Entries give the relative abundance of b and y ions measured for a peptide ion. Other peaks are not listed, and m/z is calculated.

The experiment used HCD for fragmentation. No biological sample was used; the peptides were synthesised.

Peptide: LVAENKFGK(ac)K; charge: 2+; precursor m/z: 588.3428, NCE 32
- 147.113 | 0.08 y1+
- 213.160 | 0.39 b2+
- 284.197 | 0.08 b3+
- 317.218 | 0.04 y2+
- 374.240 | 0.12 y3+
- 382.227 | 0.07 y6++
- 413.239 | 0.03 b4+
- 446.748 | 0.05 y7++
- 482.267 | 0.60 y8++
- 521.308 | 0.23 y4+
- 527.282 | 0.01 b5+
- 531.801 | 0.29 y9++
- 649.403 | 0.10 y5+
- 763.446 | 0.21 y6+
- 802.446 | 0.03 b7+
- 892.489 | 0.21 y7+
- 963.526 | 1.00 y8+
- 1029.573 | 0.02 b9+
- 1062.594 | 0.07 y9+

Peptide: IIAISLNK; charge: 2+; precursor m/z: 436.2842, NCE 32
- 147.113 | 0.08 y1+
- 227.175 | 0.31 b2+
- 261.156 | 0.40 y2+
- 298.213 | 0.09 b3+
- 374.240 | 0.13 y3+
- 461.272 | 0.35 y4+
- 574.356 | 0.17 y5+
- 645.393 | 1.00 y6+
- 758.477 | 0.20 y7+

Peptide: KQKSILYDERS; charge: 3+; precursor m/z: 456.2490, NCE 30
- 257.161 | 0.03 b2+
- 262.151 | 0.05 y2+
- 293.190 | 0.03 b5++
- 335.146 | 0.09 y5++
- 349.732 | 0.04 b6++
- 385.256 | 0.05 b3+
- 391.194 | 0.62 y3+
- 391.688 | 0.04 y6++
- 431.263 | 0.03 b7++
- 472.288 | 0.03 b4+
- 488.777 | 0.02 b8++
- 506.221 | 0.64 y4+
- 555.793 | 0.03 y9++
- 585.372 | 0.14 b5+
- 619.822 | 0.02 y10++
- 669.284 | 1.00 y5+
- 698.456 | 0.06 b6+
- 782.368 | 0.22 y6+
- 895.452 | 0.02 y7+
- 982.484 | 0.03 y8+

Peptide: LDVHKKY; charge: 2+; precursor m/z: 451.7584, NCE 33
- 182.081 | 0.69 y1+
- 229.118 | 0.80 b2+
- 288.169 | 0.48 y4++
- 310.176 | 0.57 y2+
- 328.187 | 0.03 b3+
- 337.703 | 1.00 y5++
- 361.221 | 0.24 b6++
- 395.216 | 0.64 y6++
- 438.271 | 0.74 y3+
- 465.246 | 0.26 b4+
- 575.330 | 0.84 y4+
- 593.341 | 0.21 b5+
- 674.398 | 0.39 y5+
- 721.436 | 0.07 b6+
- 789.425 | 0.65 y6+

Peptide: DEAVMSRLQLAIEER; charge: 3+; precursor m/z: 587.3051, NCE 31
- 175.119 | 0.07 y1+
- 245.077 | 0.44 b2+
- 304.162 | 0.09 y2+
- 316.114 | 0.30 b3+
- 415.182 | 0.05 b4+
- 433.204 | 0.02 y3+
- 546.288 | 0.05 y4+
- 564.330 | 0.06 y9++
- 607.846 | 0.22 y10++
- 617.325 | 0.08 y5+
- 664.356 | 0.03 b12++
- 673.366 | 1.00 y11++
- 722.901 | 0.56 y12++
- 730.409 | 0.06 y6+
- 758.419 | 0.79 y13++
- 858.468 | 0.02 y7+
- 971.552 | 0.03 y8+
- 1030.499 | 0.01 b9+

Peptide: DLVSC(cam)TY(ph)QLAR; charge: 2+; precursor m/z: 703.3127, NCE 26
- 175.119 | 0.06 y1+
- 229.118 | 0.60 b2+
- 246.156 | 0.08 y2+
- 328.187 | 0.19 b3+
- 359.240 | 0.04 y3+
- 415.219 | 0.06 b4+
- 487.299 | 0.03 y4+
- 496.207 | 0.16 y7++
- 539.723 | 0.29 y8++
- 589.257 | 0.25 y9++
- 730.328 | 0.12 y5+
- 831.376 | 0.25 y6+
- 991.407 | 0.20 y7+
- 1078.439 | 1.00 y8+
- 1177.507 | 0.11 y9+

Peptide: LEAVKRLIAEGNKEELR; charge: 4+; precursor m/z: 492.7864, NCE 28
- 175.119 | 0.05 y1+
- 243.134 | 0.19 b2+
- 288.203 | 0.04 y2+
- 314.171 | 0.03 b3+
- 337.695 | 0.03 y5++
- 417.246 | 0.06 y3+
- 423.227 | 0.05 y7++
- 432.254 | 0.09 b12+++
- 517.967 | 0.03 b14+++
- 523.267 | 0.04 y9++
- 546.288 | 0.10 y4+
- 552.325 | 0.11 y14+++
- 576.004 | 1.00 y15+++
- 590.856 | 0.03 b11++
- 598.676 | 0.06 b16+++
- 619.018 | 0.48 y16+++
- 647.878 | 0.03 b12++
- 674.383 | 0.01 y5+
- 711.925 | 0.01 b13++

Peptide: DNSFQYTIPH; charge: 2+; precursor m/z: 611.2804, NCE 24
- 156.077 | 0.19 y1+
- 230.077 | 0.42 b2+
- 253.130 | 1.00 y2+
- 317.109 | 0.28 b3+
- 366.214 | 0.29 y3+
- 379.695 | 0.06 y6++
- 453.229 | 0.05 y7++
- 464.178 | 0.08 b4+
- 467.261 | 0.27 y4+
- 496.745 | 0.03 y8++
- 553.767 | 0.02 y9++
- 592.236 | 0.07 b5+
- 630.325 | 0.58 y5+
- 755.299 | 0.06 b6+
- 758.383 | 0.45 y6+
- 856.347 | 0.03 b7+
- 905.452 | 0.24 y7+
- 969.431 | 0.01 b8+
- 992.484 | 0.24 y8+

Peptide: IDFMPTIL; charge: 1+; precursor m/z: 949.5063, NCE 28
- 229.118 | 0.07 b2+
- 245.186 | 0.16 y2+
- 346.234 | 0.04 y3+
- 376.187 | 0.55 b3+
- 443.286 | 1.00 y4+
- 507.227 | 0.10 b4+
- 574.327 | 0.07 y5+
- 604.280 | 0.02 b5+
- 705.328 | 0.07 b6+
- 818.412 | 0.05 b7+

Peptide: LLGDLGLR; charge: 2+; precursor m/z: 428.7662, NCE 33
- 175.119 | 0.07 y1+
- 227.175 | 0.11 b2+
- 284.197 | 0.01 b3+
- 345.224 | 0.06 y3+
- 458.309 | 0.49 y4+
- 573.336 | 0.06 y5+
- 630.357 | 1.00 y6+
- 743.441 | 0.28 y7+

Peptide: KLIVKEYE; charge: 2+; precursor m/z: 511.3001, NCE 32
- 148.060 | 0.41 y1+
- 242.186 | 0.25 b2+
- 311.124 | 0.41 y2+
- 355.270 | 0.22 b3+
- 437.773 | 0.12 b7++
- 440.166 | 0.06 y3+
- 454.339 | 0.28 b4+
- 568.261 | 1.00 y4+
- 582.434 | 0.09 b5+
- 667.330 | 0.72 y5+
- 711.476 | 0.12 b6+
- 780.414 | 0.84 y6+
- 874.540 | 0.06 b7+
- 893.498 | 0.47 y7+

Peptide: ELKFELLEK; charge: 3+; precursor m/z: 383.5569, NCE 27
- 147.113 | 0.47 y1+
- 195.123 | 0.09 y3++
- 243.134 | 0.14 b2+
- 251.665 | 0.07 y4++
- 276.155 | 0.47 y2+
- 371.229 | 0.02 b3+
- 389.239 | 1.00 y3+
- 453.768 | 0.08 y7++
- 502.324 | 0.40 y4+
- 510.310 | 0.02 y8++
- 518.297 | 0.05 b4+
- 631.366 | 0.07 y5+
- 647.340 | 0.03 b5+
- 760.424 | 0.01 b6+
- 778.435 | 0.07 y6+